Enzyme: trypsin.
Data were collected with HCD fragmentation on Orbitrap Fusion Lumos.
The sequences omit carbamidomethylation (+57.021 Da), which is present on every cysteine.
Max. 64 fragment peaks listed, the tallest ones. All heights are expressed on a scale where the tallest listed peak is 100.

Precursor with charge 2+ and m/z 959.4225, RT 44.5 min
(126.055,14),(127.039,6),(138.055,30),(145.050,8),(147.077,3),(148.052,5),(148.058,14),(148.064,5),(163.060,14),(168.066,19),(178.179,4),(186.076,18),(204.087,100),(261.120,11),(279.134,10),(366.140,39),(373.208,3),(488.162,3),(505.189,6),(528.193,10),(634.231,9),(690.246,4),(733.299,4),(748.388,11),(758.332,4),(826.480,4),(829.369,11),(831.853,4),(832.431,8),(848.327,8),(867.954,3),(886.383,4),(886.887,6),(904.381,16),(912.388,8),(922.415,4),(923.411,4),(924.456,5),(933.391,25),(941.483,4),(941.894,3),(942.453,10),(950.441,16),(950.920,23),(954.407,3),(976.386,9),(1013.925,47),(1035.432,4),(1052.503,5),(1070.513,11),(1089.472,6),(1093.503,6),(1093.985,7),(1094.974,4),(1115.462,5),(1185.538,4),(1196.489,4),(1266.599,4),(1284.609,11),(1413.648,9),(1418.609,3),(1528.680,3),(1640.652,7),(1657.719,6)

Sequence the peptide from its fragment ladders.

At charge 2+, a precursor m/z of 959.4225 gives a neutral mass of 1916.830 Da.

Reading the y ions from the C-terminus, with water plus a proton (19.018) as the start:
y1 147.077: +128.059 = Q
y2 261.120: +114.043 = N
y4 505.189: +244.069 = a mass that would fit D + E, or M(+15.99) + P
y5 634.231: +129.042 = E
y6 733.299: +99.068 = V
y7 848.327: +115.028 = D
y8 976.386: +128.059 = Q
y9 1089.472: +113.086 = L/I
Spacing between the final y ion and MH+: 828.37 = an unresolved gap

b series, N-terminal residue first, counted from a proton (1.007):
b(n) 758.332: +757.325 = an unresolved gap
b(n) 829.369: +71.037 = A
b(n) 942.453: +113.084 = L/I
b(n) 1070.513: +128.060 = Q
b(n) 1185.538: +115.025 = D
b(n) 1284.609: +99.071 = V
b(n) 1413.648: +129.039 = E
b(n) 1528.680: +115.032 = D
b(n) 1657.719: +129.039 = E
From the final b ion to the full peptide (MH+, water subtracted): 242.11 = a mass that would fit E + L/I, or N + Q

These steps get as far as (757.325 Da)ALQDVEDENQ, leaving the gaps open. L stands for leucine or isoleucine, which have the same mass.

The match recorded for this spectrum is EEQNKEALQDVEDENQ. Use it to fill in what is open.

757.325 Da is EEQNKE, whose residues add up to 757.324.
Total: 1916.824 Da calculated, 1916.830 Da from the precursor.

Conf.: secure, 99%
Labelled peaks: 261.120 y2+, 1070.513 b9+, 829.369 b7+, 1284.609 b11+, 942.453 b8+, 634.231 y5+, 976.386 y8+, 1413.648 b12+, 848.327 y7+, 505.189 y4+, 886.887 b15++ isotope, 1089.472 y9+, 1657.719 b14+, 1052.503 b9-H2O+, 733.299 y6+, 1185.538 b10+, 758.332 b6+, 886.383 b15++, 1266.599 b11-H2O+, 1528.680 b13+, 147.077 y1+, 488.162 y4-NH3+